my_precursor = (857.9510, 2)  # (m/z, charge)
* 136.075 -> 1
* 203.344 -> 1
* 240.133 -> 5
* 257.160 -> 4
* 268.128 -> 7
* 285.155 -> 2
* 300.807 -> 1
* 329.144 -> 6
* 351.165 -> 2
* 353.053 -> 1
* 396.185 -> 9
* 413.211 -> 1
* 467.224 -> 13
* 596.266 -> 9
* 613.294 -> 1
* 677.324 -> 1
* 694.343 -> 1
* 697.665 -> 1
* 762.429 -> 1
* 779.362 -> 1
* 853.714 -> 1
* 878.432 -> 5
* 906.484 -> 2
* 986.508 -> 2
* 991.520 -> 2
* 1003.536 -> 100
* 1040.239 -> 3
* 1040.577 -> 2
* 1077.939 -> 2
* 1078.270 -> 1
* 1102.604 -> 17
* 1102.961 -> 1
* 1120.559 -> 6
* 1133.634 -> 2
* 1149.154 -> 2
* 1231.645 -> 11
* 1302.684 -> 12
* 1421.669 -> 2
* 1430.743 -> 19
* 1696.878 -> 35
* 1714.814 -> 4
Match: [+57.0215]-QVQAEVPGSPIFVMR, probability 35%
Precursor neutral mass: 1713.887 Da
Explained peaks: y9 1003.536, y13 1430.743, y10 1102.604, b4-NH3 467.224, y12 1302.684, y11 1231.645, b5-NH3 596.266, b3-NH3 396.185, b2-NH3 268.128, int(QAE) 329.144, a2 257.160, y9-NH3 986.508, b2 285.155, y8 906.484, b3 413.211, y6 762.429, b5 613.294

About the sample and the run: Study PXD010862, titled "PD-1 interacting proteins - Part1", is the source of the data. Derived from Mus musculus. Conditions of this sample: material: CD4+ effector T cells; extract: Strep-Tactin affinity purification of PD-1 complexes. The digesting enzyme was trypsin. Source instrument: Orbitrap Fusion Lumos. Peaks come from MaxQuant's processed lists, in which most multiply charged fragments are given as 1+.